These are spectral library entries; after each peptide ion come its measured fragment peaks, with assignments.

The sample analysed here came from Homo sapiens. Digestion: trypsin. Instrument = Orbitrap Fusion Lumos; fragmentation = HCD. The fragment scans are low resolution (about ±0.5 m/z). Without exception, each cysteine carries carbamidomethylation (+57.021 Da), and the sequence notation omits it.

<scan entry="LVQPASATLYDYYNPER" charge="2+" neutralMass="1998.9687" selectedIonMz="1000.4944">
<peak_list>
<p peak_mz="126.1" i="29"/>
<p peak_mz="136.1" i="20" assignment="imm. Y"/>
<p peak_mz="138.1" i="30"/>
<p peak_mz="168.1" i="22"/>
<p peak_mz="185.2" i="37" assignment="a2"/>
<p peak_mz="186.1" i="27"/>
<p peak_mz="201.1" i="22"/>
<p peak_mz="204.1" i="46"/>
<p peak_mz="210.1" i="27"/>
<p peak_mz="213.3" i="39" assignment="b2"/>
<p peak_mz="225.2" i="21"/>
<p peak_mz="232.1" i="49"/>
<p peak_mz="237.1" i="21"/>
<p peak_mz="341.2" i="36" assignment="b3"/>
<p peak_mz="367.2" i="20"/>
<p peak_mz="401.2" i="38" assignment="y3"/>
<p peak_mz="420.2" i="21" assignment="b4-18"/>
<p peak_mz="471.3" i="24"/>
<p peak_mz="515.3" i="23" assignment="y4"/>
<p peak_mz="539.8" i="23"/>
<p peak_mz="571.4" i="19"/>
<p peak_mz="584.4" i="24"/>
<p peak_mz="755.4" i="24"/>
<p peak_mz="758.8" i="19"/>
<p peak_mz="784.4" i="19"/>
<p peak_mz="795.1" i="28"/>
<p peak_mz="821.4" i="31"/>
<p peak_mz="826.4" i="19"/>
<p peak_mz="830.6" i="32" assignment="y14^2+"/>
<p peak_mz="831.5" i="20"/>
<p peak_mz="841.4" i="31" assignment="y6"/>
<p peak_mz="842.3" i="34"/>
<p peak_mz="854.3" i="19"/>
<p peak_mz="885.2" i="56"/>
<p peak_mz="886.1" i="100"/>
<p peak_mz="887.1" i="31"/>
<p peak_mz="890.3" i="25"/>
<p peak_mz="891.5" i="20"/>
<p peak_mz="904.2" i="23"/>
<p peak_mz="944.5" i="27"/>
<p peak_mz="956.5" i="42" assignment="y7"/>
<p peak_mz="957.4" i="36"/>
<p peak_mz="971.4" i="22"/>
<p peak_mz="972.4" i="23"/>
<p peak_mz="982.6" i="25"/>
<p peak_mz="983.4" i="57"/>
<p peak_mz="984.5" i="23"/>
<p peak_mz="992.1" i="35"/>
<p peak_mz="993.0" i="22"/>
<p peak_mz="1016.5" i="19" assignment="a10"/>
<p peak_mz="1024.5" i="19"/>
<p peak_mz="1072.4" i="29"/>
<p peak_mz="1119.4" i="60" assignment="y8"/>
<p peak_mz="1120.5" i="60"/>
<p peak_mz="1121.4" i="25"/>
<p peak_mz="1201.6" i="21"/>
<p peak_mz="1232.6" i="35" assignment="y9"/>
<p peak_mz="1233.5" i="26" assignment="y9 isotope"/>
<p peak_mz="1256.8" i="19"/>
<p peak_mz="1333.6" i="50" assignment="y10"/>
<p peak_mz="1334.5" i="34" assignment="y10 isotope"/>
<p peak_mz="1491.8" i="20" assignment="y12"/>
<p peak_mz="1659.8" i="36" assignment="y14"/>
<p peak_mz="1660.9" i="20" assignment="y14 isotope"/>
</peak_list>
</scan>
Assignment confidence: very strong, 99%

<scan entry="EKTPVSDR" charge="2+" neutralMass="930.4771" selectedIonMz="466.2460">
<peak_list>
<p peak_mz="110.3" i="10"/>
<p peak_mz="129.1" i="39"/>
<p peak_mz="155.1" i="13"/>
<p peak_mz="175.1" i="15" assignment="y1"/>
<p peak_mz="212.1" i="8"/>
<p peak_mz="222.1" i="10"/>
<p peak_mz="230.2" i="9" assignment="a2"/>
<p peak_mz="240.2" i="41" assignment="b2-18"/>
<p peak_mz="241.1" i="6"/>
<p peak_mz="248.1" i="13"/>
<p peak_mz="249.1" i="28"/>
<p peak_mz="258.2" i="18" assignment="b2"/>
<p peak_mz="266.2" i="85"/>
<p peak_mz="267.1" i="11"/>
<p peak_mz="279.2" i="7"/>
<p peak_mz="287.3" i="15" assignment="y5^2+"/>
<p peak_mz="288.2" i="6"/>
<p peak_mz="305.2" i="31"/>
<p peak_mz="311.2" i="11"/>
<p peak_mz="312.2" i="9"/>
<p peak_mz="313.2" i="8"/>
<p peak_mz="314.2" i="7"/>
<p peak_mz="323.2" i="16"/>
<p peak_mz="328.7" i="8"/>
<p peak_mz="329.4" i="5"/>
<p peak_mz="331.2" i="20" assignment="a3"/>
<p peak_mz="332.1" i="6"/>
<p peak_mz="338.2" i="8"/>
<p peak_mz="341.2" i="14" assignment="b3-18"/>
<p peak_mz="342.3" i="5"/>
<p peak_mz="349.2" i="40"/>
<p peak_mz="350.2" i="7"/>
<p peak_mz="359.2" i="20" assignment="b3"/>
<p peak_mz="360.2" i="6"/>
<p peak_mz="367.2" i="50"/>
<p peak_mz="368.2" i="9"/>
<p peak_mz="377.3" i="13" assignment="y3"/>
<p peak_mz="387.2" i="7"/>
<p peak_mz="394.2" i="17"/>
<p peak_mz="395.1" i="5"/>
<p peak_mz="403.2" i="5"/>
<p peak_mz="404.1" i="8"/>
<p peak_mz="405.2" i="5"/>
<p peak_mz="406.4" i="5"/>
<p peak_mz="409.2" i="5"/>
<p peak_mz="420.2" i="14"/>
<p peak_mz="421.2" i="9"/>
<p peak_mz="422.2" i="18"/>
<p peak_mz="430.4" i="9"/>
<p peak_mz="431.2" i="8"/>
<p peak_mz="438.2" i="17" assignment="b4-18"/>
<p peak_mz="448.2" i="43"/>
<p peak_mz="449.1" i="21"/>
<p peak_mz="457.0" i="18"/>
<p peak_mz="457.8" i="15"/>
<p peak_mz="476.3" i="8" assignment="y4"/>
<p peak_mz="508.3" i="5"/>
<p peak_mz="573.3" i="100" assignment="y5"/>
<p peak_mz="574.2" i="29" assignment="y5 isotope"/>
<p peak_mz="630.4" i="8"/>
<p peak_mz="656.3" i="11" assignment="y6-18"/>
<p peak_mz="657.3" i="6"/>
<p peak_mz="674.3" i="51" assignment="y6"/>
<p peak_mz="675.3" i="19" assignment="y6 isotope"/>
</peak_list>
</scan>
Assignment confidence: very strong, 99%